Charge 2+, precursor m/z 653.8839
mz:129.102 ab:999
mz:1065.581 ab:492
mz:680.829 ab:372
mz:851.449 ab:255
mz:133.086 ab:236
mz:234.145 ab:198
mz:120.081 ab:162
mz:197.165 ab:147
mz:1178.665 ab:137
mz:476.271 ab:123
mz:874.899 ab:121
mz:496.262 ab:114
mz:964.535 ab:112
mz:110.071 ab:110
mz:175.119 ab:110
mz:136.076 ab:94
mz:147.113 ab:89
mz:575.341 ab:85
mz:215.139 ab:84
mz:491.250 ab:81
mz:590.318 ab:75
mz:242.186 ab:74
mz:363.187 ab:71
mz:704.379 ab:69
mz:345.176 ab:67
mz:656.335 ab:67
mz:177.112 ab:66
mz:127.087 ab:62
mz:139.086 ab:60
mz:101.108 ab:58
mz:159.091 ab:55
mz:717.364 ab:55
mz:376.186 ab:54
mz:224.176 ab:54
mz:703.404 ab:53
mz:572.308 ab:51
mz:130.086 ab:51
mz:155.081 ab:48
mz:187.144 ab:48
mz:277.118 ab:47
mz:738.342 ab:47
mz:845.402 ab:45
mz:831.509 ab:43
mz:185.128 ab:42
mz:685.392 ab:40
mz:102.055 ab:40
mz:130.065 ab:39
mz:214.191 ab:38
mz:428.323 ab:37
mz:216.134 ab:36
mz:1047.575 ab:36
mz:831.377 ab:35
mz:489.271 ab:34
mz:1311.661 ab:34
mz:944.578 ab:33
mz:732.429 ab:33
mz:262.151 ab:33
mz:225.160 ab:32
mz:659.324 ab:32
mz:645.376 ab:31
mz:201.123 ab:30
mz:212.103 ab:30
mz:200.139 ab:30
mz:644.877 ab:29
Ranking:
1) KITIFEVLESK (0.99)
Monoisotopic mass: 1305.7544 Da
Intensity explained: 58%
Cleavages seen: 10 of 10
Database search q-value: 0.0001
Protein's organism: Homo sapiens
Observed mass: 1305.753 Da
Stretches of unproven order: none
Labelled peaks: [(101.11, "a1"), (102.06, "Imm-E"), (120.08, "Imm-F"), (129.10, "y1-H2O"), (130.09, "y1-NH3"), (147.11, "y1"), (214.19, "a2"), (216.13, "y2-H2O"), (224.18, "b2-H2O"), (225.16, "b2-NH3"), (234.15, "y2"), (242.19, "b2"), (345.18, "y3-H2O"), (363.19, "y3"), (376.19, "internal-FEV"), (476.27, "y4"), (489.27, "internal-IFEV"), (491.25, "internal-TIFE"), (575.34, "y5"), (644.88, "p-H2O++"), (645.38, "p-NH3++"), (704.38, "y6"), (732.43, "b6"), (851.45, "y7"), (944.58, "b8"), (964.54, "y8"), (1047.58, "y9-H2O"), (1065.58, "y9"), (1178.67, "y10")]

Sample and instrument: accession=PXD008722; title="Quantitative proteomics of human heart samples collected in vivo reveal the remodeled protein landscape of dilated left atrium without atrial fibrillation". The biological source of the sample is Homo sapiens. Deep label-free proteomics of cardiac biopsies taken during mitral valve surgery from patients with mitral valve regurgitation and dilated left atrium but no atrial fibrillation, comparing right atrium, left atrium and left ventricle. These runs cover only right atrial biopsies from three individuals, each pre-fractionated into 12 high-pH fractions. Experimental condition: material: right atrium biopsy; clinical group: mitral valve regurgitation; fraction: 5. The digesting enzyme was trypsin. Note that the data were acquired on Q Exactive with HCD fragmentation.